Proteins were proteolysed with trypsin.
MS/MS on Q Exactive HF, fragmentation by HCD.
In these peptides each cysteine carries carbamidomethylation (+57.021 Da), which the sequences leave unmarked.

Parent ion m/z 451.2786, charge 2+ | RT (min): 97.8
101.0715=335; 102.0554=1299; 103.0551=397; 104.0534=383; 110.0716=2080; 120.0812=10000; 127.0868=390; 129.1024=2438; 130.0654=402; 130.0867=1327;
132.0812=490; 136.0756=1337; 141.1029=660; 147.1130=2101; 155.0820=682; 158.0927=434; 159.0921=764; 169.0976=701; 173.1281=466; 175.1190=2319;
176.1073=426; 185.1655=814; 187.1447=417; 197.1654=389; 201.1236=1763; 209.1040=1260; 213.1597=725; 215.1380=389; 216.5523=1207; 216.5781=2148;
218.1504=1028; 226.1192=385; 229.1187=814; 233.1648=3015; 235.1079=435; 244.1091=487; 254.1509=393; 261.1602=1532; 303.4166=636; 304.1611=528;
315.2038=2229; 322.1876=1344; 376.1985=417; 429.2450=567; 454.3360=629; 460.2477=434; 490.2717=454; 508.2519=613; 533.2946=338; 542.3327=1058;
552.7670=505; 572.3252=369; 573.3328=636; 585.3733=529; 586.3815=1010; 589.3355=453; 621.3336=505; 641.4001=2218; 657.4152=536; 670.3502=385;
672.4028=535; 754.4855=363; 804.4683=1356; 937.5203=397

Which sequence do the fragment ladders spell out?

Precursor m/z 451.2786 at 2+ works out to 900.543 Da neutral mass.

Here is the y series, read from the C-terminus and starting from water plus a proton (19.018):
y1 147.1130: +128.0952 = K
y2 218.1504: +71.0374 = A
y3 315.2038: +97.0534 = P
y4 429.2450: +114.0412 = N
y5 542.3327: +113.0877 = L/I
y6 641.4001: +99.0674 = V
y7 754.4855: +113.0854 = L/I
Final y -> MH+: 147.06 = F

FLVLNPAK is the matched peptide, and its calculated mass is 900.543 Da. The masses do not tell L from I, so that choice is not read from the ladders.

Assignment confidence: 99%
Fragment matches: 120.08: imm F; 129.10: y1-H2O; 130.09: y1-NH3; 141.10: int. PA-CO; 147.11: y1; 169.10: int. PA; 185.17: int. LV-CO; 201.12: y2-NH3; 213.16: int. LV; 218.15: y2; 233.16: a2; 261.16: b2; 315.20: y3; 429.25: y4; 542.33: y5; 641.40: y6; 754.49: y7